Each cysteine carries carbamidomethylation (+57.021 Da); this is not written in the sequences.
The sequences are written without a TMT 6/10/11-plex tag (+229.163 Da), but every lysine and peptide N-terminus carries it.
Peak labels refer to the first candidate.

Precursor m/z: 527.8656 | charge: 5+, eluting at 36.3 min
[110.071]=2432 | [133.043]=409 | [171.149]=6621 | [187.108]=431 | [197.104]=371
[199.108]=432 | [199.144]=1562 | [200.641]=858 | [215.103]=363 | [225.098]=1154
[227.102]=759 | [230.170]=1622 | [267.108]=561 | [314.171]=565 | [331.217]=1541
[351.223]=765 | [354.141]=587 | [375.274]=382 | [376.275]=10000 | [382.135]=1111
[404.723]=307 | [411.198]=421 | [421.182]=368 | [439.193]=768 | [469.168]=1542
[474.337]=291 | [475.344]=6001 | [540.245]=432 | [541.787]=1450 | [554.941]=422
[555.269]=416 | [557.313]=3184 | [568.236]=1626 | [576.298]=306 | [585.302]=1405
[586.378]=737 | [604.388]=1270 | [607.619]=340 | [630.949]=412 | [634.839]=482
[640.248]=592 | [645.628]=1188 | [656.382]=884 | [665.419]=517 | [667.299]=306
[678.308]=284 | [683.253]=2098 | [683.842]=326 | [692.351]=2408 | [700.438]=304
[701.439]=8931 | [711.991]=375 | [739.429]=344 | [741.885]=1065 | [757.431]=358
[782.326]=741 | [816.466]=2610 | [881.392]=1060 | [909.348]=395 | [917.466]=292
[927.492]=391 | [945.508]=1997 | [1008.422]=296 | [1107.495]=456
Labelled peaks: no assignments
Sequence: none found

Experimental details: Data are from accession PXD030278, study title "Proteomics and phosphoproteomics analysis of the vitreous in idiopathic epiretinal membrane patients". The biological source of the sample is Homo sapiens. Digestion: trypsin. MS/MS on Orbitrap Exploris 480, fragmentation by HCD.